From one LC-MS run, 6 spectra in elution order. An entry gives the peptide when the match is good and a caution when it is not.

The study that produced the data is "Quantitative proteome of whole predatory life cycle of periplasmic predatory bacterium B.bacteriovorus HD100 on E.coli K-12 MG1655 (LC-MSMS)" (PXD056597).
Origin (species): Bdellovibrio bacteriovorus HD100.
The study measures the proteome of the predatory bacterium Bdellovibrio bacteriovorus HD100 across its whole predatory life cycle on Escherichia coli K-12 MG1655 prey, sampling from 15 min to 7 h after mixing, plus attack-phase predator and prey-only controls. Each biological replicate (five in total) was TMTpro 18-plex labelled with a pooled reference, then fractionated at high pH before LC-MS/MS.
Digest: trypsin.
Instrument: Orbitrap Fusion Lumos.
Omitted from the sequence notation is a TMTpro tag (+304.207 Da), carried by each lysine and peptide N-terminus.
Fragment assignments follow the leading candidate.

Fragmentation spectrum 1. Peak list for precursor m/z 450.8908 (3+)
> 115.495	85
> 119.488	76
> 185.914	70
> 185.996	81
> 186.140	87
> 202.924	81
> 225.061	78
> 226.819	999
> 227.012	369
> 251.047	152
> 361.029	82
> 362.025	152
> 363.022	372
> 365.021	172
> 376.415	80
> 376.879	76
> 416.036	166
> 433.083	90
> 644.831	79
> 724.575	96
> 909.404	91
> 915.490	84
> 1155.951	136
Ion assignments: none made
Assignment: none found

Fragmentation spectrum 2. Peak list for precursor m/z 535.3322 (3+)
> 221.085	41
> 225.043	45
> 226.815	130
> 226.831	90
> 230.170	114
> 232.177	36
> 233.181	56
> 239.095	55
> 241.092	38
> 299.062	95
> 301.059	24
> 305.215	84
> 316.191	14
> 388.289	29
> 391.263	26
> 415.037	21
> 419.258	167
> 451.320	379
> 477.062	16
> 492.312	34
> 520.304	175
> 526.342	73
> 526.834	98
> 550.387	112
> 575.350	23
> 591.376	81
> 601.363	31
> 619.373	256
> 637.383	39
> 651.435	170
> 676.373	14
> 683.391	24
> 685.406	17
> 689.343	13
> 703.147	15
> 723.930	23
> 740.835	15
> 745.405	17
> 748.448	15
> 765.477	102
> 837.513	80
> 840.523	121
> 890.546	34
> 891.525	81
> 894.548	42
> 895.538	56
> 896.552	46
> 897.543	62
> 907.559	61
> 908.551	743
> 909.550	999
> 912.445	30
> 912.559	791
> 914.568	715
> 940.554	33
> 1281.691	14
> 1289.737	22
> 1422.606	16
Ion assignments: none made
Assignment: not identified

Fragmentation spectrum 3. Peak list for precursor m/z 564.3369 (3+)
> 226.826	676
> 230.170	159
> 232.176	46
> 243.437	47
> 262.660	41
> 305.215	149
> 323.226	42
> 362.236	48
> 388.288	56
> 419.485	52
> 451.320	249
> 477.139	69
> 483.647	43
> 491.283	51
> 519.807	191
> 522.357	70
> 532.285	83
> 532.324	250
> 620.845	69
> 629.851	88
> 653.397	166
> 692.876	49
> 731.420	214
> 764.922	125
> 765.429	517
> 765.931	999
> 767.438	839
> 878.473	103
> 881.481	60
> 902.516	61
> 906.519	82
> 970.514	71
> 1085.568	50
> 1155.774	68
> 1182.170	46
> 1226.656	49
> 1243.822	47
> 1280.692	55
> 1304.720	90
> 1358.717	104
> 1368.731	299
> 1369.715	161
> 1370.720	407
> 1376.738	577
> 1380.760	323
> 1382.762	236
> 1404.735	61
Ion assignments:
y1 451.320
y2 522.357
y3 653.397
b1 362.236
b2 491.283
b4++ 519.807
b6++ 620.845
whole tag 305.215
Assignment: GEKDMAK, probability 80%

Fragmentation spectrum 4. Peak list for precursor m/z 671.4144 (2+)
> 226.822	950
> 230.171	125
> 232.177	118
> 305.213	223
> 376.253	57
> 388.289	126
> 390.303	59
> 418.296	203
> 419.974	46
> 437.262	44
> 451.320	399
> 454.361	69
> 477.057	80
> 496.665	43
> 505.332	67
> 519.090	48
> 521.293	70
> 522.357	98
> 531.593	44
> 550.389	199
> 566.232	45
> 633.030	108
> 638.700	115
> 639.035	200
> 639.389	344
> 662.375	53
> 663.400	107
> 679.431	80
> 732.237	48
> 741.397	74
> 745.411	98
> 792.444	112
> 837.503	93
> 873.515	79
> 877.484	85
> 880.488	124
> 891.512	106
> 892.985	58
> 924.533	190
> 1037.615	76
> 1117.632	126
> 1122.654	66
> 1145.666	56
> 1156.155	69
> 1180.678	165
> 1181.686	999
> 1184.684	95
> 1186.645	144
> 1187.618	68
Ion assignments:
y1 451.320
y2 550.389
y3 679.431
y5 837.503
y6 924.533
b1 418.296
b2 505.332
b4 663.400
b5 792.444
b6 891.512
a1 390.303
whole tag 305.213
Assignment: LSSAEVK, probability 70%

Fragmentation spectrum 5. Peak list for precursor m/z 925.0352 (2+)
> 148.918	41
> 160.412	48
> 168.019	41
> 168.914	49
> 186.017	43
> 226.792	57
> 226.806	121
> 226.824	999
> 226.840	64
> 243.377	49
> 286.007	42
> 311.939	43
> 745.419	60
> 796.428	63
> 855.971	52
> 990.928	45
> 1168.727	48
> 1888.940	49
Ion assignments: none made
Assignment: unassigned

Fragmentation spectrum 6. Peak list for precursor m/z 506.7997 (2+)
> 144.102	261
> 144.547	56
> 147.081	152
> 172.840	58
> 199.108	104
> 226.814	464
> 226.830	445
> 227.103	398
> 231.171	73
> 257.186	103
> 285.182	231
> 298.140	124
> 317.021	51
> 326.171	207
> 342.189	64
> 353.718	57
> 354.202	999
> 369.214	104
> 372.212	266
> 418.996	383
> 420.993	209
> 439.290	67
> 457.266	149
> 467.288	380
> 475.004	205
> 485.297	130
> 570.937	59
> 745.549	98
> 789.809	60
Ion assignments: none made
Assignment: unidentified